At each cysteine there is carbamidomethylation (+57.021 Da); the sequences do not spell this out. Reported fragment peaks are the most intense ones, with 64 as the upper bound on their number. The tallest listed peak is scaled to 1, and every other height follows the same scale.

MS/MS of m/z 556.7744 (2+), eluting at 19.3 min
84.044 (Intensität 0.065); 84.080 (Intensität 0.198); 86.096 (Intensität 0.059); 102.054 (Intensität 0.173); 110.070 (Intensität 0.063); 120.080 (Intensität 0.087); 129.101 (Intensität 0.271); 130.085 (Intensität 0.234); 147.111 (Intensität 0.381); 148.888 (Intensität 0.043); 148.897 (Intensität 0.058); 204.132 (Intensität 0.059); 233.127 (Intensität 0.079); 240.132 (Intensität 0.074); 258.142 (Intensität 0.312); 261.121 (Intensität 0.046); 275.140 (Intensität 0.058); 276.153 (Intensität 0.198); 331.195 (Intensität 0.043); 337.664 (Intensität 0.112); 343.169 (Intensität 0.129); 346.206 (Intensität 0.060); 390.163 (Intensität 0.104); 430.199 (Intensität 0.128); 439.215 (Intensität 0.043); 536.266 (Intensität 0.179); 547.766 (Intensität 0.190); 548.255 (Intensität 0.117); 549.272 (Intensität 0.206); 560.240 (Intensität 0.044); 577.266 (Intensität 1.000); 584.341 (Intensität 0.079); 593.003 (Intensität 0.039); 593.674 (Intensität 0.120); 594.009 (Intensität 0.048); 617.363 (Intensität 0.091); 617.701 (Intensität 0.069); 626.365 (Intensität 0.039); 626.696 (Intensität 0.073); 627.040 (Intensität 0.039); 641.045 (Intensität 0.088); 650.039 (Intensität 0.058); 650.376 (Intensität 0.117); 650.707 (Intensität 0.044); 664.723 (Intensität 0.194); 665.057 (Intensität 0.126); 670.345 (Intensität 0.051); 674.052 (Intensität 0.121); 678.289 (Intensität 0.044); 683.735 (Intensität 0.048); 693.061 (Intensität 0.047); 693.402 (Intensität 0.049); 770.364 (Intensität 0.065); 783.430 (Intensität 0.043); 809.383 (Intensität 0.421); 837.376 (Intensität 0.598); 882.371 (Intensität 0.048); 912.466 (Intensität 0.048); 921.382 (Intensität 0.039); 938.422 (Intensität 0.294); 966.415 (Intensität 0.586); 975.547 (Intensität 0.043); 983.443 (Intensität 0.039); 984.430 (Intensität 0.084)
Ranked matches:
1. RADSFPYEK 99%
Modified residues: none | Elemental formula: C50H73N13O16 | Backbone bonds with an ion: 6 of 8 | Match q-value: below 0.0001 | Protein's organism: Toxoplasma gondii | Measured neutral mass: 1111.534 Da | Stretches of unproven order: R1-D3
Assignments:
ion	m/z
imm. E-H2O	84.044
imm. K-NH3	84.080
imm. E	102.054
imm. F	120.080
y(1)-H2O	129.101
y(1)-NH3	130.085
y(1)	147.111
int(PY-CO)	233.127
y(2)-H2O	258.142
int(PY)	261.121
y(2)	276.153
b(6)^2	337.664
b(3)	343.169
int(PYE)	390.163
b(4)	430.199
y(3)	439.215
y(4)	536.266
prec-H2O^2	547.766
prec-NH3^2	548.255
a(5)	549.272
b(5)-NH3	560.240
b(5)	577.266
y(6)	770.364
a(7)	809.383
b(7)	837.376
y(8)-H2O	938.422
b(8)	966.415

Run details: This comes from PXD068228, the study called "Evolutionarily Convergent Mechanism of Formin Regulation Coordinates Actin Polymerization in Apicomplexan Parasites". The sample comes from Toxoplasma gondii ME49. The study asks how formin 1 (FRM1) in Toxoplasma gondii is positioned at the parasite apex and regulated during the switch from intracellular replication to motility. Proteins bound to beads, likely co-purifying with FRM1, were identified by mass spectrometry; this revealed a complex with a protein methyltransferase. Sample conditions: strain: ME49; extract: in-gel tryptic digest. The protease used was trypsin. The mass spectrometer was Orbitrap Eclipse.